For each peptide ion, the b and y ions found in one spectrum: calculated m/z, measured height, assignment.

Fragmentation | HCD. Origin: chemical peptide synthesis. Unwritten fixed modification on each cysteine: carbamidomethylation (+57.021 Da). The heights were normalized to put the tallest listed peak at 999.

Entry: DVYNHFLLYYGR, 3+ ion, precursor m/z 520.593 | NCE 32
(558.267 999) = y4,(395.204 558) = y3,(671.351 540) = y5,(215.103 465) = b2,(931.504 433) = y7,(534.785 424) = y8++
(673.338 412) = y10++,(784.435 404) = y6,(232.140 287) = y2,(889.420 269) = b7,(664.819 237) = b10++,(175.119 206) = y1
(776.336 184) = b6,(629.268 174) = b5,(591.806 90) = y9++,(1068.562 64) = y8,(1002.504 62) = b8,(198.106 50) = y3++
(279.637 43) = y4++,(392.721 29) = y6++,(445.214 27) = b7++,(722.872 26) = y11++,(492.209 14) = b4,(583.287 11) = b9++
(1182.605 10) = y9,(1165.568 8) = b9,(315.138 7) = b5++,(693.330 2) = b11++

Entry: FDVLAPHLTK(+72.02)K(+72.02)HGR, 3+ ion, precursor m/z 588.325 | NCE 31
(609.341 999) = y9++,(263.103 689) = b2,(175.119 554) = y1,(750.936 409) = y12++,(644.860 367) = y10++,(560.815 346) = y8++
(870.479 266) = y6,(983.563 236) = y7,(369.199 220) = y3,(362.171 195) = b3,(808.449 192) = y13++,(701.402 167) = y11++
(769.432 125) = y5,(569.315 111) = y4,(1217.675 94) = y9,(232.140 84) = y2,(1120.622 44) = y8,(390.706 32) = b7++
(492.285 13) = y7++,(475.255 11) = b4

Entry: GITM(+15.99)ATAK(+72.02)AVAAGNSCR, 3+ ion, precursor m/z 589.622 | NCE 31
(175.119 999) = y1,(662.318 438) = b7,(933.471 430) = b9,(593.246 381) = y5,(431.721 302) = b8++,(171.113 300) = b2
(862.434 279) = b8,(588.793 226) = y11++,(272.160 182) = b3,(467.239 164) = b9++,(490.233 143) = b5,(834.389 143) = y8
(419.196 108) = b4,(422.182 98) = y3,(591.281 97) = b6,(674.836 75) = y13++,(905.426 65) = y9,(673.343 54) = b14++
(297.127 49) = y5++,(453.217 35) = y9++,(798.877 31) = y15++,(417.698 24) = y8++,(1032.539 19) = b10,(1105.542 18) = y10
(552.292 10) = b11++,(616.321 8) = b13++

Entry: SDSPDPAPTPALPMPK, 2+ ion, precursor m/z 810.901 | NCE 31
(951.533 999) = y9,(1119.623 842) = y11,(472.259 732) = y4,(244.166 699) = y2,(753.433 581) = y7,(670.268 473) = b7
(147.113 434) = y1,(290.098 343) = b3,(560.315 313) = y11++,(203.066 291) = b2,(476.270 279) = y9++,(585.343 169) = y5
(502.178 156) = b5,(1022.570 134) = y10,(709.871 96) = y14++,(1234.650 94) = y12,(656.380 77) = y6,(854.480 72) = y8
(617.829 71) = y12++,(599.231 65) = b6,(767.385 42) = y15++,(666.355 38) = y13++,(375.206 35) = y3,(868.368 31) = b9
(1377.635 15) = b14,(1331.703 11) = y13,(767.321 6) = b8

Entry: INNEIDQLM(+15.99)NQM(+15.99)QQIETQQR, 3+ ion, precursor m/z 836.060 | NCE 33
(774.410 999) = y6,(661.326 748) = y5,(228.134 486) = b2,(532.284 462) = y4,(902.469 386) = y7,(175.119 340) = y1
(471.220 303) = b4,(1030.528 299) = y8,(431.236 237) = y3,(303.178 199) = y2,(1177.563 107) = y9,(342.177 99) = b3
(827.389 84) = b7,(584.304 68) = b5,(699.331 49) = b6,(1305.622 49) = y10

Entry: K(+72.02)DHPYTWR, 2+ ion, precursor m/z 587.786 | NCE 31
(722.362 999) = y5,(430.214 334) = y6++,(175.119 315) = y1,(453.209 263) = b3,(859.421 135) = y6,(625.309 94) = y4
(316.150 90) = b2,(462.246 78) = y3,(361.685 74) = y5++,(713.325 30) = b5,(1000.452 30) = b7,(361.198 23) = y2
(814.373 16) = b6,(487.728 9) = y7++,(313.158 6) = y4++

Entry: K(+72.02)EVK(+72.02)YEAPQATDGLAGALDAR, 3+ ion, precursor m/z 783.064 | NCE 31
(246.156 999) = y2,(602.326 892) = y6,(673.363 870) = y7,(992.494 710) = b7,(175.119 645) = y1,(629.350 498) = b4
(429.234 477) = b3,(843.468 457) = y9,(1288.642 418) = b10,(1059.543 413) = y11,(330.166 385) = b2,(921.456 345) = b6
(958.495 327) = y10,(545.304 248) = y5,(609.306 247) = b9++,(461.232 241) = b6++,(781.373 166) = b13++,(786.447 151) = y8
(792.414 147) = b5,(1051.518 125) = b19++,(181.095 124) = y3++,(1217.605 116) = b9,(1130.580 82) = y12,(215.121 81) = b3++
(545.277 78) = b8++,(361.183 75) = y3,(422.238 72) = y9++,(678.349 67) = y14++,(695.348 65) = b11++,(530.275 53) = y11++
(1074.034 51) = y20++,(873.433 39) = b15++,(1089.546 35) = b8,(1355.691 16) = y14,(1258.639 14) = y13,(337.185 11) = y7++

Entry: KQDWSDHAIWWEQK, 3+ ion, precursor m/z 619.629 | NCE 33
(449.196 999) = b7++,(776.373 803) = y5,(760.326 647) = b6,(484.715 595) = b8++,(147.113 574) = y1,(889.457 482) = y6
(590.293 479) = y4,(257.161 476) = b2,(275.171 452) = y2,(960.494 385) = y7,(404.214 263) = y3,(1081.506 244) = b9
(541.257 222) = b9++,(968.422 168) = b8,(800.863 162) = y12++,(727.336 135) = b11++,(897.385 121) = b7,(372.188 118) = b3
(634.296 113) = b10++,(855.887 105) = b13++,(743.349 98) = y11++,(864.892 89) = y13++,(1267.585 76) = b10,(791.857 72) = b12++
(650.309 71) = y10++,(1299.612 60) = y10,(1453.665 48) = b11,(645.299 30) = b5

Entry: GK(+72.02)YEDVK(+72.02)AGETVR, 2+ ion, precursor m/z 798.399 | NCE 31
(258.145 999) = b2,(832.452 846) = y7,(632.336 656) = y6,(1338.654 607) = y11,(1046.548 577) = y9,(1175.590 529) = y10
(561.299 455) = y5,(931.521 354) = y8,(421.208 288) = b3,(175.119 254) = y1,(375.235 152) = y3,(665.278 94) = b5
(504.278 74) = y4,(550.251 57) = b4,(669.830 46) = y11++,(274.187 41) = y2,(764.346 40) = b6,(964.462 30) = b7
(769.888 28) = y12++,(466.264 27) = y8++,(1035.499 26) = b8,(518.253 9) = b8++,(1092.521 9) = b9,(711.343 3) = b12++

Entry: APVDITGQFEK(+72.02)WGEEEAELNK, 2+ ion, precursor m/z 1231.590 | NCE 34
(383.193 999) = b4,(1018.469 503) = y9,(169.097 467) = b2,(1204.548 400) = y10,(261.156 361) = y2,(374.240 271) = y3
(574.320 263) = y5,(503.282 211) = y4,(147.113 210) = y1,(496.277 189) = b5,(268.166 186) = b3,(832.405 157) = y7
(597.324 126) = b6,(1404.664 117) = y11,(1444.711 109) = b12,(1680.775 107) = y13

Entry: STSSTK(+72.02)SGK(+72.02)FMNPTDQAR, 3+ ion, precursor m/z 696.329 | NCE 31
(687.342 999) = y6,(801.385 370) = y7,(344.175 272) = y6++,(175.119 262) = y1,(374.215 135) = y3,(189.087 118) = b2
(1079.494 111) = y9,(932.425 103) = y8,(489.242 91) = y4,(1008.484 72) = b9,(664.315 71) = b6,(246.156 58) = y2
(401.196 31) = y7++,(504.746 25) = b9++,(245.124 21) = y4++,(857.385 12) = b15++,(640.309 12) = y10++,(906.433 12) = y15++
(1155.553 11) = b10,(1423.663 11) = y12,(466.716 10) = y8++,(1286.593 7) = b11,(749.348 3) = b13++,(668.819 3) = y11++
(1336.631 2) = y11,(921.415 2) = b16++,(1279.610 2) = y10

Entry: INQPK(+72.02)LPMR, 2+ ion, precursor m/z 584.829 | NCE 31
(813.465 999) = y6,(403.212 380) = y3,(228.134 279) = b2,(407.236 266) = y6++,(175.119 241) = y1,(941.524 223) = y7
(356.193 166) = b3,(716.412 90) = y5,(516.296 82) = y4,(1055.567 57) = y8,(358.710 26) = y5++,(766.446 24) = b6
(306.159 19) = y2,(653.362 19) = b5,(453.246 12) = b4,(432.253 5) = b7++,(528.287 3) = y8++